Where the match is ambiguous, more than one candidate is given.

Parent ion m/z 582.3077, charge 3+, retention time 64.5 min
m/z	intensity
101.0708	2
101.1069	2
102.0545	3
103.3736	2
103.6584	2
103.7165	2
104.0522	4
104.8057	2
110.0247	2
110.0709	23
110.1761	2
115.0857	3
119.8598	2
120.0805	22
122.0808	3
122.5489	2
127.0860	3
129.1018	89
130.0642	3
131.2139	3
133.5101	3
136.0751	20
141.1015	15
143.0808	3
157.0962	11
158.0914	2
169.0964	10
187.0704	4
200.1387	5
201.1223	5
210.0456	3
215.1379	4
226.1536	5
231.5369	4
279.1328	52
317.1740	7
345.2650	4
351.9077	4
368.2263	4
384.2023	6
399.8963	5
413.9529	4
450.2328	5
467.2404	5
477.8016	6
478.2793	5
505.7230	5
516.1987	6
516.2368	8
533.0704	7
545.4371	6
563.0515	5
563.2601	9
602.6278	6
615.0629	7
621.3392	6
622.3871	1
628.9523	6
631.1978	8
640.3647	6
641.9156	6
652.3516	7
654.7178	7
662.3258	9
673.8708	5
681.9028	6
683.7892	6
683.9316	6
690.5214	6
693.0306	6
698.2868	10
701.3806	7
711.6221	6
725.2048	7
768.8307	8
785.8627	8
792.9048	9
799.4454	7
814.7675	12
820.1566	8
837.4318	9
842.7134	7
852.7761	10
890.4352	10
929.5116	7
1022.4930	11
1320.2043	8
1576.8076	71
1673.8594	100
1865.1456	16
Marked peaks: 279.1328 y2 +PY, 563.2601 y4 +FH, 662.3258 y5 +V, 890.4352 y7 +DI, 652.3516 y11++, 1576.8076 y13 +SW, 1673.8594 y14 +P, 837.4318 y14++, 169.0964 b2 +AP, 141.1015 a2, 200.1387 internal AK, 215.1379 internal TL, 384.2023 internal VFH, 101.1069 imm(K), 110.0709 imm(H), 120.0805 imm(F), 136.0751 imm(Y)
Putative IDs:
* APSWTLAKDIVFHPY: very high
Modified residues: none
Precursor error: +1.6 ppm
Explained intensity: 44%
Bond coverage: 7 of 14
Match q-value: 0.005
Protein's organism: Bos taurus
Residues the ladder does not order: S3-W4, T5-K8, D9-I10, F12-H13, P14-Y15

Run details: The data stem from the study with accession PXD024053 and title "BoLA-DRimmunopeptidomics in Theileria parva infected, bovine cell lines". Sample species: Bos taurus. No protease digestion was performed before the peptides were measured.